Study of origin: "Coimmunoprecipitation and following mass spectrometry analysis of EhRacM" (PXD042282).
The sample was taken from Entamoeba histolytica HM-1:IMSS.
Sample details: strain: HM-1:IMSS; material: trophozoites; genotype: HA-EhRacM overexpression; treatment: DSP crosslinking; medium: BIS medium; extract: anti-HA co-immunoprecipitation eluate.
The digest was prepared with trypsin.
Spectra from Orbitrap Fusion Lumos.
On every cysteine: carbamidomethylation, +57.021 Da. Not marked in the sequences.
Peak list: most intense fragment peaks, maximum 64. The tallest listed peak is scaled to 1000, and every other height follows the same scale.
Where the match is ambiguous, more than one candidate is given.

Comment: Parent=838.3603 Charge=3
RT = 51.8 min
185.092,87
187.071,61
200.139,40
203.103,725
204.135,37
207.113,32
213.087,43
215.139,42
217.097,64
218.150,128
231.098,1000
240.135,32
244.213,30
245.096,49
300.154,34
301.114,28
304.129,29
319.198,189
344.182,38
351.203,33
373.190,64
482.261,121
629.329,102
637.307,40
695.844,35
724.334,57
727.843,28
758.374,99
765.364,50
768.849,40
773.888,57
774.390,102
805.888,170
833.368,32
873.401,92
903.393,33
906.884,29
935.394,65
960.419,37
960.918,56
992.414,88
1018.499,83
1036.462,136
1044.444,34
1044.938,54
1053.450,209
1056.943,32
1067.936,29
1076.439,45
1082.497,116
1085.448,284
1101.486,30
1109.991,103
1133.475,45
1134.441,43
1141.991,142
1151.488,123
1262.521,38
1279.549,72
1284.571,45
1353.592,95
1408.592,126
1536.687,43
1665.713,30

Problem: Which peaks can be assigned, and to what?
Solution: 218.150 is y2 +AK, 319.198 is y3 +T, 482.261 is y4 +Y, 629.329 is y5 +F, 758.374 is y6 +E, 873.401 is y7 +D, 1036.462 is y8 +Y, 1151.488 is y9 +D, 1279.549 is y10 +Q, 1408.592 is y11 +E, 1536.687 is y12 +K, 768.849 is y12++, 833.368 is y13++ +E, 906.884 is y14++ +M[Oxidation], 935.394 is y15++ +G, 992.414 is y16++ +N, 1056.943 is y17++ +E, 1085.448 is y18++ +G, 1141.991 is y19++ +I, 231.098 is b2 +TE, 344.182 is b3 +I, 200.139 is y2-H2O, 1133.475 is y9-H2O, 1262.521 is y10-NH3, 903.393 is y15-CH4SO++, 960.419 is y16-CH4SO++, 1053.450 is y18-CH4SO++, 1076.439 is y18-H2O++, 1109.991 is y19-CH4SO++, 213.087 is b2-H2O, 203.103 is a2, 187.071 is internal GE, 300.154 is internal EIG, 301.114 is internal GEN, 960.918 is y16-CH4SO++ M+1

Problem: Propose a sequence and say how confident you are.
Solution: TEIGENGM[Oxidation]EKEQDYDEFYTAK [99%]

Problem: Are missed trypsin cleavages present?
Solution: 1 left uncut: after K10.

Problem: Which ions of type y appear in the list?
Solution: y2, y3, y4, y5, y6, y7, y8, y9, y10, y11, y12, y13, y14, y15, y16, y17, y18 and y19.